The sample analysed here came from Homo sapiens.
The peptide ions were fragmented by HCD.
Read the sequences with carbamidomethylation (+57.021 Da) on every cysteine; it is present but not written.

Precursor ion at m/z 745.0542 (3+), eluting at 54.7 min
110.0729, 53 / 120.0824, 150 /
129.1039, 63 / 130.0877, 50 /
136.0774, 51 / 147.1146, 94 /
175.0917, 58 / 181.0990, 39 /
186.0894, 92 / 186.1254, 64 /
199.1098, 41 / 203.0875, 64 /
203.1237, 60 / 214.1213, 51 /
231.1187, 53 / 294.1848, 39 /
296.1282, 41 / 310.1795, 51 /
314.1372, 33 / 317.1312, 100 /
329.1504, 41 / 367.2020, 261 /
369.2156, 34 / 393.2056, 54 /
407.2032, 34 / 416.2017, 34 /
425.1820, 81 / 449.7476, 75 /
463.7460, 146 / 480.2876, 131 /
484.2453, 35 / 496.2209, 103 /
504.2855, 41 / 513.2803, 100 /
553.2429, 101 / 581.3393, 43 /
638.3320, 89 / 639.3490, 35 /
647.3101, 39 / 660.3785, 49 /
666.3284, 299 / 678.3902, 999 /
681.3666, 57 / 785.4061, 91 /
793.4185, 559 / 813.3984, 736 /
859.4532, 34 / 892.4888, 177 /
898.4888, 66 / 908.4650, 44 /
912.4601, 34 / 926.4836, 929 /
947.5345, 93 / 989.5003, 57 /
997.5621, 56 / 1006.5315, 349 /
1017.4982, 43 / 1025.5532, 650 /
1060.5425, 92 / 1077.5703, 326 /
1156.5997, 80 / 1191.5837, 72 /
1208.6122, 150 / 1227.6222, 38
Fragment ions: [(147.1146, "y(1) +K"), (310.1795, "y(2) +Y"), (367.2020, "y(3) +G"), (480.2876, "y(4) +I"), (581.3393, "y(5) +T"), (678.3902, "y(6) +P"), (793.4185, "y(7) +D"), (892.4888, "y(8) +V"), (1006.5315, "y(9) +N"), (1077.5703, "y(10) +A"), (1208.6122, "y(11) +M"), (425.1820, "b(4)"), (496.2209, "b(5) +A"), (553.2429, "b(6) +G"), (666.3284, "b(7) +L"), (813.3984, "b(8) +F"), (407.2032, "b(8)(2+)"), (926.4836, "b(9) +L"), (463.7460, "b(9)(2+)"), (1025.5532, "b(10) +V"), (513.2803, "b(10)(2+)"), (1156.5997, "b(11) +M"), (1227.6222, "b(12) +A"), (129.1039, "y(1)-H2O"), (130.0877, "y(1)-NH3"), (660.3785, "y(6)-H2O"), (989.5003, "y(9)-NH3"), (1060.5425, "y(10)-NH3"), (1191.5837, "y(11)-NH3"), (908.4650, "b(9)-H2O"), (638.3320, "a(7)"), (785.4061, "a(8)"), (898.4888, "a(9)"), (997.5621, "a(10)"), (175.0917, "internal MA-CO"), (181.0990, "internal PT-H2O"), (186.0894, "internal AN"), (186.1254, "internal NV-CO"), (199.1098, "internal PT"), (203.0875, "internal MA"), (203.1237, "internal VM-CO"), (214.1213, "internal NV"), (231.1187, "internal VM"), (296.1282, "internal DPT-H2O"), (314.1372, "internal DPT"), (317.1312, "internal MAN"), (329.1504, "internal NVD"), (369.2156, "internal PTIG"), (416.2017, "internal VMAN"), (110.0729, "imm(H)"), (120.0824, "imm(F)"), (136.0774, "imm(Y)")]
Call: SAEHAGLFLVMANVDPTIGYK (confident)
PTMs: none | Formula: C101H157N25O30S | Precursor mass error: +7.1 ppm | Intensity explained: 93% | Backbone bonds with an ion: 17 of 20 | Protein match: Short/branched chain specific acyl-CoA dehydrogenase, mitochondrial (ACADSB, P45954) | Protein positions: 210-230 | Organism: Homo sapiens